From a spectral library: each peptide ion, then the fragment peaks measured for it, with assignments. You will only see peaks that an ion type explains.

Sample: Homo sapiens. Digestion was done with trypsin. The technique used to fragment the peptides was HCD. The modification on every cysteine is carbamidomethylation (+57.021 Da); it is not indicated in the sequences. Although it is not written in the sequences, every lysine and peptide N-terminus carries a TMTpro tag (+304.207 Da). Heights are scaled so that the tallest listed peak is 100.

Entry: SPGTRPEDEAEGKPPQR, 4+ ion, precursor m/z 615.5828
175.118: 100 = y_1
226.118: 21 = PQ internal
305.213: 29 = intact tag
383.203: 22 = y_3-NH3
392.245: 32 = b_1
402.237: 30 = b_5^2
480.254: 47 = y_4-NH3
493.808: 23 = y_6^2
497.281: 62 = y_4
546.318: 13 = b_3
572.797: 50 = b_8^2
593.844: 23 = y_8^2
655.015: 51 = b_13^3
658.366: 36 = y_9^2
715.878: 14 = y_10^2
737.359: 19 = b_11^2
828.927: 45 = y_12^2
Match confidence: 0.99

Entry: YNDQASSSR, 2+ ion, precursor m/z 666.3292
136.075: 25 = imm Y
158.092: 29 = y_1-NH3
175.118: 72 = y_1
245.123: 12 = y_2-NH3
305.213: 20 = intact tag
358.134: 14 = NDQ internal
468.276: 18 = b_1
507.249: 13 = y_5
582.316: 13 = b_2
635.308: 100 = y_6
657.319: 12 = p-H2O^2
697.344: 41 = b_3
825.400: 14 = b_4
847.351: 8 = y_8-NH3
864.377: 21 = y_8
896.438: 14 = b_5
Match confidence: 0.99

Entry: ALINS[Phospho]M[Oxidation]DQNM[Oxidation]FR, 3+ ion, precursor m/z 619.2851
120.080: 12 = imm F
158.092: 5 = y_1-NH3
175.118: 25 = y_1
305.160: 5 = y_2-NH3
305.213: 11 = intact tag
322.187: 16 = y_2
348.255: 13 = a_1
376.250: 70 = b_1
405.223: 8 = y_3-CH4SO
461.339: 11 = a_2
469.221: 7 = y_3
489.334: 100 = b_2
519.265: 17 = y_4-CH4SO
574.422: 7 = a_3
583.263: 14 = y_4
602.417: 39 = b_3
647.323: 18 = y_5-CH4SO
694.295: 6 = y_5-NH3
711.322: 10 = y_5
716.460: 22 = b_4
762.350: 18 = y_6-CH4SO
785.481: 5 = b_5-H3PO4
826.348: 12 = y_6
Match confidence: 0.99

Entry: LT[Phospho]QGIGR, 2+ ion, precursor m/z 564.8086
158.092: 4 = y_1-NH3
175.118: 8 = y_1
215.113: 4 = y_2-NH3
232.140: 3 = y_2
305.213: 3 = intact tag
390.302: 2 = a_1
402.245: 3 = y_4
418.297: 4 = b_1
501.334: 6 = b_2-H3PO4
513.276: 2 = y_5-NH3
515.817: 100 = p-H3PO4^2
530.302: 6 = y_5
613.339: 4 = y_6-H3PO4
629.392: 2 = b_3-H3PO4
686.413: 7 = b_4-H3PO4
799.498: 2 = b_5-H3PO4
Match confidence: 0.99